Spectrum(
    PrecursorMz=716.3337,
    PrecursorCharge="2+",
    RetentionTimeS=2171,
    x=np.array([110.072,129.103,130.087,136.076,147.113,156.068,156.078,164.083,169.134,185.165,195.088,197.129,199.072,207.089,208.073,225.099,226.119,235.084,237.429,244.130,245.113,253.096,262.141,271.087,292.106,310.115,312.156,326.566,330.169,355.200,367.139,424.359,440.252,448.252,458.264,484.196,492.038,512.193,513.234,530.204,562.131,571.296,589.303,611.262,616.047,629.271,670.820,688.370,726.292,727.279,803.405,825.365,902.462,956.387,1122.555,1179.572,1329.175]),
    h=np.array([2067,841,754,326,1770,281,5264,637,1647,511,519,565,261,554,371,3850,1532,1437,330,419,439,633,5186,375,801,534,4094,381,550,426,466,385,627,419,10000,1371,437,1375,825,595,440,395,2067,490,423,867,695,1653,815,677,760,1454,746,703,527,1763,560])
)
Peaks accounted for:
Imm-H	110.072
y1-H2O	129.103
y1-NH3	130.087
Imm-Y	136.076
y1	147.113
internal PV-CO	169.134
internal HG	195.088
internal PV	197.129
a2	225.099
b2-H2O	235.084
y2-H2O	244.130
y2-NH3	245.113
b2	253.096
y2	262.141
b3-H2O	292.106
b3	310.115
internal PVD	312.156
b4	367.139
y4-H2O	440.252
y4	458.264
b5-H2O	512.193
b5	530.204
y5-H2O	571.296
y5	589.303
b6-H2O	611.262
b6	629.271
y6	688.370
b7-H2O	726.292
b7-NH3	727.279
y7	803.405
b8-H2O	825.365
y8	902.462
b9-H2O	956.387
y10	1122.555
y11	1179.572
Sequence: N(deam)HGGYVDVMPVDK 0.99
Modified residues: deamidation on N1; Chemical formula: C62H94N16O21S; Monoisotopic mass: 1430.6500 Da; Precursor error: +2.0 ppm; Cleavages seen: 10 of 12; Taxon: Homo sapiens

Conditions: Sample source (organism): Homo sapiens. The protease here was trypsin. The experiment used HCD for fragmentation.